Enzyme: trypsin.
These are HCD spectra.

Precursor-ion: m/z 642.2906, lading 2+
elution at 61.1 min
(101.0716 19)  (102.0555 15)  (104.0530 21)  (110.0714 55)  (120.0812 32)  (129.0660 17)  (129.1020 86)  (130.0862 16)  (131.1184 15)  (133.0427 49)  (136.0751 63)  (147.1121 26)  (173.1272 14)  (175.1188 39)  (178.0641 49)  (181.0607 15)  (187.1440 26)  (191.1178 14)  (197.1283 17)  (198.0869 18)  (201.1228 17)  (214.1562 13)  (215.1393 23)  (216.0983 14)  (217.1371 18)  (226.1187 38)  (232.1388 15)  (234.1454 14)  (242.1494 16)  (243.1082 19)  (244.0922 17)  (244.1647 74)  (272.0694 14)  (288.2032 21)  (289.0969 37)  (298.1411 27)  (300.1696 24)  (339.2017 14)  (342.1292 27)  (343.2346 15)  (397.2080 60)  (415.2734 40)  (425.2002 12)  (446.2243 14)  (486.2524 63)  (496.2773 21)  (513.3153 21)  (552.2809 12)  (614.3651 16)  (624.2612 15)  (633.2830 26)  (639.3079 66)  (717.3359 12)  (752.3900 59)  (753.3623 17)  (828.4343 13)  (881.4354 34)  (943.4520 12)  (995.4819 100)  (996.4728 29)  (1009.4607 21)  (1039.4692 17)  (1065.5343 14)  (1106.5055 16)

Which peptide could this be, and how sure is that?
C(+57.02)QNELSTFER, very strong

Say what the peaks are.
Q immonium (101.0716) | E immonium (102.0555) | F immonium (120.0812) | a1 (133.0427) | y1 (175.1188) | b2-NH3 (272.0694) | b2 (289.0969) | y4 (552.2809) | p-H2O++ (633.2830) | y5 (639.3079) | y6 (752.3900) | y7 (881.4354) | y8 (995.4819) | y9-NH3 (1106.5055)

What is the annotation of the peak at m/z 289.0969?
m/z: 289.0969 | Ion: b2 | Description: the first 2 residues (CQ), charge 1+

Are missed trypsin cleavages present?
No.